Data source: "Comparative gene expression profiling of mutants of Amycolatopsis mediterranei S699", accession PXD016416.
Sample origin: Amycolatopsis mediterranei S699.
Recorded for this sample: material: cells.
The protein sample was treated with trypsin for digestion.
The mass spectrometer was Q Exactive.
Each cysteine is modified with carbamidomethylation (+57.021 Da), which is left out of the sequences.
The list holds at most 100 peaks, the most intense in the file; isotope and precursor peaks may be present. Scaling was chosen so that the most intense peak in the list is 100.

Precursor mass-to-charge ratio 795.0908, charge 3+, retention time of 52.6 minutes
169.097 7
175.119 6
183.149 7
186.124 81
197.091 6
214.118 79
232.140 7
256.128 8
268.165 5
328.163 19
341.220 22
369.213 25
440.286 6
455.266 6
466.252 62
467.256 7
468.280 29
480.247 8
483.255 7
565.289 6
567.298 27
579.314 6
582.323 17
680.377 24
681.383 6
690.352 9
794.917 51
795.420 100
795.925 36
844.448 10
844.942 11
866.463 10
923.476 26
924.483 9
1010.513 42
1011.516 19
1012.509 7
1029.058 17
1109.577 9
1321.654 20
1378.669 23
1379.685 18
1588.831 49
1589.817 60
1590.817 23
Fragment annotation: 175.119 y1+; 232.140 y2+; 466.252 y4+; 567.298 y5+; 680.377 y6+; 866.463 y7+; 923.476 y8+; 1010.513 y9+; 1109.577 y10+; 1321.654 y12+; 1378.669 y13+; 1588.831 y15+; 844.448 y16++; 214.118 b2+; 328.163 b3+; 197.091 b2-NH3+; 186.124 a2+; 256.128 int PTG; 268.165 int PLG; 369.213 int PTGI; 468.280 int PTGIV; 480.247 int PLGPD; 579.314 int PLGPDV; 467.256 y4+ 13C; 681.383 y6+ 13C; 844.942 y16++ 13C; 924.483 y8+ 13C; 1011.516 y9+ 13C
Rank 1: NVNPTGIVPLGPDVSGWLTPHGR (confidence 99%)
Modifications: none
Formula: C107H167N31O31
Theoretical neutral mass: 2382.2444 Da
Explained intensity: 61%
Protein match: Glutathione S-transferase (RAM_22090, A0A9R0U9Q5)
Taxon: Amycolatopsis mediterranei